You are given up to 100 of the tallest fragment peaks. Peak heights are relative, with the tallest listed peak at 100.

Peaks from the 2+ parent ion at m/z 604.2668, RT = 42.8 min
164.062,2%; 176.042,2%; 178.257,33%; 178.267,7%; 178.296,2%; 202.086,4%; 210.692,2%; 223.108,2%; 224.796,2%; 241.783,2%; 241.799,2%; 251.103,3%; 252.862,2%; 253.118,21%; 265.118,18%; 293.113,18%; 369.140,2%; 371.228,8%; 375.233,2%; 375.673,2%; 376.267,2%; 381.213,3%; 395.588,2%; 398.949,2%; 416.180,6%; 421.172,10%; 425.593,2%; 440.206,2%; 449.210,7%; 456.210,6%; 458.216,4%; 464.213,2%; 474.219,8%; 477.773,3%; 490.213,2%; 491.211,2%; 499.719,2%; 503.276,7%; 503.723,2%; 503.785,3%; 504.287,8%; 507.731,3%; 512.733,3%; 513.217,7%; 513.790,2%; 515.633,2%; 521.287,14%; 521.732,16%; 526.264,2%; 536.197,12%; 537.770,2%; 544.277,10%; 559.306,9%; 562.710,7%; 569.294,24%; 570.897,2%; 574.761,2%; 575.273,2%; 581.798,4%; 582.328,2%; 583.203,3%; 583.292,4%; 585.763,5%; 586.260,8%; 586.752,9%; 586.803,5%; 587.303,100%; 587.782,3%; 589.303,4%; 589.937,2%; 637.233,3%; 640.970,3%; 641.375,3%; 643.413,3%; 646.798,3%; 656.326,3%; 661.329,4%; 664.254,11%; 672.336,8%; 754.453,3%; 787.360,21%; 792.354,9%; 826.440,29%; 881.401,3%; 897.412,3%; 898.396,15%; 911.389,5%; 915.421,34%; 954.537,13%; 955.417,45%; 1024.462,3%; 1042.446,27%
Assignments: {"y2": 253.118, "y3": 416.180, "y4": 544.277, "y5": 672.336, "y6": 787.360, "y7": 915.421, "y7^2+": 458.216, "b2": 293.113, "b3": 421.172, "b4": 536.197, "b5": 664.254, "b6": 792.354, "b7": 955.417, "b8": 1042.446, "b8^2+": 521.732, "y4-18": 526.264, "y7-18": 897.412, "y7-17": 898.396, "y7-18^2+": 449.210, "b8-17^2+": 513.217, "a2": 265.118, "int(YS-28)": 223.108, "int(YS)": 251.103}
Assignment: YEQDQKYSF [0.99]
Modified residues: none
Calculated mass: 1206.5193 Da
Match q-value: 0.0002
Species: Homo sapiens
Neutral mass: 1206.519 Da
Residues whose order the peaks leave open: Y1-E2

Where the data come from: The sample is from Homo sapiens. Recorded for this sample: material: brain tumor tissue; clinical group: medulloblastoma; extract: HLA class I immunoprecipitation (W6/32). Undigested sample; no protease applied. Mass spectrometer Orbitrap Fusion Lumos, fragmentation CID.